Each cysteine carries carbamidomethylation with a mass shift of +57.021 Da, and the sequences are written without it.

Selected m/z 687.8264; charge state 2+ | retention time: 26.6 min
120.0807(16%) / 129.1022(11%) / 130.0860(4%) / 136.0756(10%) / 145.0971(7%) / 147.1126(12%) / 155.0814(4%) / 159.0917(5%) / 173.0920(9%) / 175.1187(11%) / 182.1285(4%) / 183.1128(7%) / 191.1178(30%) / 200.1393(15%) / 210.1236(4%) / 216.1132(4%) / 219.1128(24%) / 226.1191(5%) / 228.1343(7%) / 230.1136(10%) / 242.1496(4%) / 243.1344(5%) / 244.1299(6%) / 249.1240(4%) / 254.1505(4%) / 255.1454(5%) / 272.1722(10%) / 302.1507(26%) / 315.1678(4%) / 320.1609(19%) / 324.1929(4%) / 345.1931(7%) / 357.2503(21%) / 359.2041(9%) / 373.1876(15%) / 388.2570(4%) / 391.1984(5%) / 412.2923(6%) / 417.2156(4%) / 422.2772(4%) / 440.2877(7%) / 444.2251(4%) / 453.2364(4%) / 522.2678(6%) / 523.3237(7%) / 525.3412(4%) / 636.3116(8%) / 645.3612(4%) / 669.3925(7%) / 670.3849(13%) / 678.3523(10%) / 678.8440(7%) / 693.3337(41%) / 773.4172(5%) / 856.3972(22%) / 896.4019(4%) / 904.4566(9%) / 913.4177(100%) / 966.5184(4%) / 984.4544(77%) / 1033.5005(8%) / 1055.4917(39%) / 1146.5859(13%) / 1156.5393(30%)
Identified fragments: y8 913.4177; y9 984.4544; y6 693.3337; y10 1055.4917; a2 191.1178; y11 1156.5393; b3-H2O 302.1507; b2 219.1128; y7 856.3972; b3 320.1609; imm(F) 120.0807; b4-H2O 373.1876; y1 175.1187; imm(Y) 136.0756; y2 272.1722; y3 359.2041; internal-TA 173.0920; y5 636.3116; internal-TA-CO 145.0971; internal-TAA 244.1299; y4 522.2678; y2-NH3 255.1454; internal-TAA-H2O 226.1191; b4 391.1984; b5-H2O 444.2251; internal-FT 249.1240; internal-TA-H2O 155.0814
Peptide candidates:
- AFTAAGYGNYSPR - 99%
Mods: none
Monoisotopic mass: 1373.6364 Da
Precursor mass error: +1.3 ppm
Explained intensity: 68%
Backbone bonds with an ion: 11 of 12
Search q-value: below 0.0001
Source protein: Ephrin type-A receptor 7 (EPHA7, Q15375)
Protein positions: 517-529
Protein's organism: Homo sapiens
Order not shown by the fragments: A1-F2

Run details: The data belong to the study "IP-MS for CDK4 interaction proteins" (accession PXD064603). Sample species: Homo sapiens. Digestion enzyme: trypsin. Instrument: Orbitrap Fusion Lumos; fragmentation: HCD.